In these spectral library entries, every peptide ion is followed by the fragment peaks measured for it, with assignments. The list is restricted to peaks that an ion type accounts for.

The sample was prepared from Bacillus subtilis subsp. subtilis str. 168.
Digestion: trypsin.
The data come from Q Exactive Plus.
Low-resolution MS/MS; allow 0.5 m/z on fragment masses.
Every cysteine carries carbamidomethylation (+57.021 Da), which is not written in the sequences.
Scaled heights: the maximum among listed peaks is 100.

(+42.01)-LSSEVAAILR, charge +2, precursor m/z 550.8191
858.52: 100 "y8" / 642.43: 53 "y6" / 472.39: 46 "y4" / 401.38: 27 "y3" / 288.29: 26 "y2" / 813.48: 22 "b8" / 459.23: 22 "b4" / 441.17: 20 "b4-H2O"
629.36: 19 "b6" / 225.05: 19 "b2-H2O" / 771.69: 18 "y7" / 473.25: 11 "y4 M+1" / 945.62: 10 "y9" / 243.04: 9 "b2" / 455.35: 8 "y4-NH3" / 175.16: 8 "y1"
909.53: 6 "b9-NH3" / 271.20: 6 "y2-NH3" / 859.62: 4 "y8 M+1" / 312.12: 4 "b3-H2O" / 840.63: 3 "y8-H2O" / 215.13: 3 "a2" / 927.68: 3 "y9-H2O" / 643.24: 2 "y6 M+1"
156.16: 2 "b1"
Certainty: 0.85

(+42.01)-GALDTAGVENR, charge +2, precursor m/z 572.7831
418.27: 100 "y3" / 645.43: 60 "y6" / 861.39: 58 "y8" / 746.52: 54 "y7" / 727.30: 39 "b8" / 289.16: 37 "y2" / 523.17: 33 "y10++" / 517.29: 33 "y4"
500.17: 26 "b5" / 487.81: 24 "y9++" / 709.25: 24 "b8-H2O" / 610.31: 15 "b7-H2O" / 974.36: 14 "y9" / 399.26: 13 "b4" / 482.22: 13 "b5-H2O" / 856.37: 10 "b9"
272.23: 10 "y2-NH3" / 284.01: 7 "b3" / 646.52: 7 "y6 M+1" / 171.02: 6 "b2" / 175.16: 5 "y1" / 401.32: 5 "y3-NH3"
Certainty: 0.90